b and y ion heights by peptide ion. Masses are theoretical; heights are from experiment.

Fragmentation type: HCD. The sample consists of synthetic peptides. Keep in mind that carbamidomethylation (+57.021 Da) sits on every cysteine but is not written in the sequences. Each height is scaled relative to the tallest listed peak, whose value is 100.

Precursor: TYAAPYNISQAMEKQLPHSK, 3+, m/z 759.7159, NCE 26
147.113 (2) "y1";
265.118 (34) "b2";
336.155 (43) "b3";
355.203 (1) "y6^2+";
407.193 (13) "b4";
468.257 (11) "y4";
504.245 (1) "b5";
581.341 (2) "y5";
667.309 (1) "b6";
692.356 (3) "y12^2+";
709.399 (2) "y6";
748.898 (2) "y13^2+";
805.920 (5) "y14^2+";
837.494 (3) "y7";
887.451 (5) "y15^2+";
935.978 (100) "y16^2+";
966.537 (1) "y8";
971.496 (26) "y17^2+";
1007.015 (59) "y18^2+";
1022.501 (1) "b18^2+";
1088.546 (2) "y19^2+";
1097.577 (2) "y9";
1168.614 (2) "y10";
1383.705 (4) "y12"

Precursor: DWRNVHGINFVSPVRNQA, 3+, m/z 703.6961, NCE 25
218.114 (1) "y2";
342.693 (10) "y6^2+";
386.209 (5) "y7^2+";
404.696 (18) "b6^2+";
433.207 (48) "b7^2+";
458.215 (2) "b3";
488.258 (4) "y4";
489.749 (41) "b8^2+";
546.770 (76) "b9^2+";
566.299 (2) "y10^2+";
587.326 (8) "y5";
620.305 (99) "b10^2+";
651.352 (2) "y12^2+";
669.839 (64) "b11^2+";
671.326 (13) "b5";
684.379 (55) "y6";
713.355 (27) "b12^2+";
719.881 (7) "y13^2+";
771.411 (100) "y7";
808.385 (15) "b6";
865.406 (4) "b7";
870.479 (38) "y8";
904.487 (2) "y16^2+";
946.487 (1) "b16^2+";
978.490 (5) "b8";
1017.548 (16) "y9";
1131.591 (21) "y10";
1244.675 (2) "y11";
1301.696 (6) "y12"

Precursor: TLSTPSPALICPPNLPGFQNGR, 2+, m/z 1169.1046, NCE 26
215.139 (9) "b2";
775.385 (50) "y7";
875.956 (20) "y16^2+";
888.469 (4) "y8";
967.999 (70) "y18^2+";
981.562 (10) "b10";
1018.523 (10) "y19^2+";
1062.039 (4) "y20^2+";
1099.564 (5) "y10";
1141.592 (14) "b11";
1196.617 (100) "y11";
1356.648 (69) "y12";
1469.732 (26) "y13";
1562.825 (5) "b15";
1582.816 (4) "y14";
1750.906 (16) "y16";
1934.990 (12) "y18"

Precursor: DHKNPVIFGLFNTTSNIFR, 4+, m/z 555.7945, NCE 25
175.119 (6) "y1";
253.093 (6) "b2";
318.677 (4) "y5^2+";
322.187 (19) "y2";
346.180 (44) "b6^2+";
369.201 (10) "y6^2+";
402.722 (29) "b7^2+";
419.725 (6) "y7^2+";
435.271 (12) "y3";
461.579 (3) "b12^3+";
476.256 (12) "b8^2+";
476.746 (5) "y8^2+";
495.261 (7) "b13^3+";
504.767 (14) "b9^2+";
549.314 (29) "y4";
561.309 (41) "b10^2+";
634.843 (24) "b11^2+";
635.333 (24) "y11^2+";
636.346 (100) "y5";
691.352 (19) "b6";
691.864 (39) "b12^2+";
702.381 (6) "y18^3+";
737.394 (49) "y6";
742.388 (14) "b13^2+";
804.436 (7) "b7";
838.442 (15) "y7";
893.450 (4) "b16^2+";
951.505 (3) "b8";
952.485 (5) "y8";
1121.610 (3) "b10"

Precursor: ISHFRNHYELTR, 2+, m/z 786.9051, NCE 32
175.119 (96) "y1";
338.182 (31) "b3";
389.251 (40) "y3";
446.730 (22) "b7^2+";
592.783 (100) "b9^2+";
618.318 (23) "y9^2+";
730.363 (27) "y11^2+";
818.416 (33) "y6";
932.458 (45) "y7";
1184.560 (36) "b9"

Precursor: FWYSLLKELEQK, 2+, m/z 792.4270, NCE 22
147.113 (29) "y1";
275.171 (93) "y2";
334.155 (100) "b2";
404.214 (34) "y3";
497.218 (27) "b3";
517.298 (39) "y4";
544.322 (8) "y9^2+";
584.250 (15) "b4";
625.853 (99) "y10^2+";
646.341 (51) "y5";
655.345 (10) "b10^2+";
697.334 (17) "b5";
718.893 (36) "y11^2+";
774.436 (89) "y6";
810.419 (36) "b6";
887.520 (74) "y7";
1000.604 (27) "y8";
1087.636 (59) "y9";
1180.640 (33) "b9";
1250.699 (89) "y10";
1309.683 (93) "b10";
1437.741 (29) "b11"

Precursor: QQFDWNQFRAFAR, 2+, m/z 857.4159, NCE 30
175.119 (20) "y1";
246.156 (2) "y2";
257.124 (6) "b2";
393.224 (4) "y3";
464.262 (7) "y4";
598.310 (100) "y9^2+";
770.360 (1) "b12^2+";
1195.612 (5) "y9";
1539.713 (5) "b12"

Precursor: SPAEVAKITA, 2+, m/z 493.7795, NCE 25
185.092 (100) "b2";
191.103 (55) "y2";
256.129 (36) "b3";
304.187 (6) "y3";
385.172 (45) "b4";
398.732 (3) "b8^2+";
401.737 (8) "y8^2+";
432.282 (13) "y4";
449.256 (59) "b9^2+";
450.263 (89) "y9^2+";
484.240 (33) "b5";
503.319 (55) "y5";
555.277 (18) "b6";
602.387 (55) "y6";
683.372 (17) "b7";
731.430 (36) "y7";
796.456 (44) "b8";
802.467 (56) "y8"

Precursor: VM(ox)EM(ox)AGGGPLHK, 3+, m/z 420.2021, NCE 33
147.113 (36) "y1";
247.111 (34) "b2";
247.658 (27) "y4^2+";
276.169 (33) "y5^2+";
284.172 (74) "y2";
304.679 (30) "y6^2+";
333.190 (24) "y7^2+";
368.709 (11) "y8^2+";
376.154 (68) "b3";
397.256 (15) "y3";
442.226 (13) "y9^2+";
494.309 (39) "y4";
506.748 (6) "y10^2+";
523.189 (100) "b4";
551.330 (33) "y5";
580.265 (25) "y11^2+";
594.226 (6) "b5";
608.352 (82) "y6";
665.373 (92) "y7";
736.410 (50) "y8";
883.445 (10) "y9"

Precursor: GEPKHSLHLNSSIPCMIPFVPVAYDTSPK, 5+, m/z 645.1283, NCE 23
147.113 (5) "y1";
244.166 (4) "y2";
355.671 (5) "y6^2+";
391.190 (3) "y7^2+";
432.245 (5) "y4";
489.251 (100) "y9^2+";
499.932 (3) "b14^3+";
500.272 (7) "b9^2+";
538.785 (9) "y10^2+";
547.272 (11) "y5";
553.275 (8) "b15^3+";
596.956 (9) "b16^3+";
634.650 (12) "b17^3+";
636.310 (28) "b6";
644.326 (27) "b12^2+";
660.845 (50) "y12^2+";
667.001 (5) "b18^3+";
700.868 (79) "b13^2+";
710.336 (20) "y6";
717.387 (9) "y13^2+";
749.047 (7) "b20^3+";
749.394 (8) "b7";
781.373 (38) "y7";
782.908 (5) "y14^2+";
829.409 (30) "b15^2+";
880.441 (8) "y8";
894.930 (37) "b16^2+";
911.449 (9) "y16^2+";
951.472 (41) "b17^2+";
977.494 (50) "y9";
1073.532 (6) "b19^2+";
1320.683 (5) "y12"